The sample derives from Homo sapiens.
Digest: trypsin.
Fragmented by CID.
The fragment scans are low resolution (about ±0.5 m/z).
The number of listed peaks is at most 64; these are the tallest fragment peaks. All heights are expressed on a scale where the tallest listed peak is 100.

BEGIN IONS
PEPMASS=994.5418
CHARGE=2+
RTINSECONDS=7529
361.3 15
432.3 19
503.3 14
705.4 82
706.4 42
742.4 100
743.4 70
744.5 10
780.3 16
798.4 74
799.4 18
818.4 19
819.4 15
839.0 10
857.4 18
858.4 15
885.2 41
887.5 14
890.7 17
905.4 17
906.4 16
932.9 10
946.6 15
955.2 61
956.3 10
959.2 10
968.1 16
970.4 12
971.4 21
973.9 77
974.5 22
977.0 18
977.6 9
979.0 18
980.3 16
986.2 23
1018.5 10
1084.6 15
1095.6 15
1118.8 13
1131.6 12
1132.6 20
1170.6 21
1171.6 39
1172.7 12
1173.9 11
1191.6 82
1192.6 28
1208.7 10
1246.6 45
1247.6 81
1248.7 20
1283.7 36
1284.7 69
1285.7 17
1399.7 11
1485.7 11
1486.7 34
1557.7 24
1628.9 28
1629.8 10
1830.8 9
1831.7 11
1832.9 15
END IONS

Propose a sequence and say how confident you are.
[+229.1629]-MAASDISLLDAQSAPLR
Confidence: 0.99
Alternatives: nothing close

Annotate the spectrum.
742.4 y7
857.4 y8
1170.6 y11
1283.7 y12
1485.7 y14
361.3 b1
432.3 b2
503.3 b3
705.4 b5
818.4 b6
905.4 b7
1018.5 b8
1131.6 b9
1246.6 b10
887.5 b7-18
706.4 b5 13C